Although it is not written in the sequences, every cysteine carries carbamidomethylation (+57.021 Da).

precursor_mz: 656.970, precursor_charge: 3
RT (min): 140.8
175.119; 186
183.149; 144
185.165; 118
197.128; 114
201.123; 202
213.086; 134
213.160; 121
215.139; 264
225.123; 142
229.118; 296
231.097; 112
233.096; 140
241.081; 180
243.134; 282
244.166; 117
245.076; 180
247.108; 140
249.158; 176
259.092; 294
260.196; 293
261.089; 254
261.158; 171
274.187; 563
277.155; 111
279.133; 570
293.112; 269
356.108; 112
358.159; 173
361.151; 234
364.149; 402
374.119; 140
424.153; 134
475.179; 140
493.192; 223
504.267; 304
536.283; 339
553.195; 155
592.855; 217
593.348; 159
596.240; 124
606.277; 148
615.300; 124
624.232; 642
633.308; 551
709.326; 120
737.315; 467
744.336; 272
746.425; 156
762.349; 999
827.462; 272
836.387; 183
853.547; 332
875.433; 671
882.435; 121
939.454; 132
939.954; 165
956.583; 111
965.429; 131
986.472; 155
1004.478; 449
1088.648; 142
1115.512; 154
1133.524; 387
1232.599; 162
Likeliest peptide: MEYEAIVEELEEDELK
Confidence: 0.99
Chemical formula: C85H133N17O34S
Calculated mass: 1967.8922 Da
Matched intensity: 67%
Cleavages seen: 12 of 15
Protein: Uncharacterized protein aq_1426 (aq_1426, O67419)
Position in protein: 31-46
Taxon: Aquifex aeolicus
Measured neutral mass: 1967.888 Da
Stretches of unproven order: M1-E2, D13-E14, L15-K16
What each peak is:
* 260.196 = y2
* 504.267 = y4
* 633.308 = y5
* 762.349 = y6
* 875.433 = y7
* 1004.478 = y8
* 1133.524 = y9
* 1232.599 = y10
* 261.089 = b2
* 424.153 = b3
* 553.195 = b4
* 624.232 = b5
* 737.315 = b6
* 836.387 = b7
* 965.429 = b8
* 615.300 = y5-H2O
* 744.336 = y6-H2O
* 986.472 = y8-H2O
* 1115.512 = y9-H2O
* 233.096 = a2
* 596.240 = a5
* 709.326 = a6
* 185.165 = internal-IV-CO
* 201.123 = internal-VE-CO
* 213.160 = internal-IV
* 215.139 = internal-EL-CO
* 225.123 = internal-EL-H2O
* 229.118 = internal-VE
* 231.097 = internal-EE-CO
* 241.081 = internal-EE-H2O
* 243.134 = internal-EL
* 245.076 = internal-ED
* 259.092 = internal-EE
* 293.112 = internal-EY
* 356.108 = internal-EED-H2O
* 358.159 = internal-VEE
* 364.149 = internal-YEA
* 374.119 = internal-EED
* 493.192 = internal-EYEA

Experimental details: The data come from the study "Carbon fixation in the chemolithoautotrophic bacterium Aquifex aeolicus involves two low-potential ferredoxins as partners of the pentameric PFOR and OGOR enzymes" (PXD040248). The biological material was derived from Aquifex aeolicus. Recorded for this sample: strain: VF5; material: cells; medium: SME mineral medium with thiosulfate under H2/CO2; time: late exponential phase; extract: total protein extract (5% SDS), S-Trap digestion. Cleavage enzyme: trypsin. The instrument in this experiment was Q Exactive; ions were fragmented by HCD.